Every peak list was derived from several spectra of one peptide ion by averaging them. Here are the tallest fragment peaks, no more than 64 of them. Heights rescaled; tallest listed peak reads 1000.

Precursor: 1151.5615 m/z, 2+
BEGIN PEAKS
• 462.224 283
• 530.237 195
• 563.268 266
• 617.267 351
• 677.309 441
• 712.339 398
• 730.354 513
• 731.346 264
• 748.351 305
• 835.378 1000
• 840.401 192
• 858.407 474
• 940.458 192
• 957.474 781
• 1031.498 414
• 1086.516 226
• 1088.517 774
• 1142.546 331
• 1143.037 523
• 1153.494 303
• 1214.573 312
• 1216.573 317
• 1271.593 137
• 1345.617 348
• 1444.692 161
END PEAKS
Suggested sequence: DSLVDSLQVEQGPVSANTNNSK
Estimated confidence: high, 99%
Modifications: none
Calculated monoisotopic mass: 2301.1084 Da
Intensity explained: 95%
Residues whose order the peaks leave open: D1-D5, P13-V14, N19-K22
Marked peaks: 462.22 (y4); 530.24 (b5); 563.27 (y5); 617.27 (b6); 677.31 (y6); 712.34 (b7-18); 730.35 (b7); 731.35 (b7 M+1); 748.35 (y7); 835.38 (y8); 840.40 (b8-18); 858.41 (b8); 957.47 (b9); 1031.50 (y10); 1086.52 (b10); 1088.52 (y11); 1142.55 (precursor-18^2+); 1143.04 (precursor-17^2+); 1214.57 (b11); 1216.57 (y12); 1271.59 (b12); 1345.62 (y13); 1444.69 (y14)

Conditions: Source organism: Zea mays. The spectra were recorded with CID fragmentation.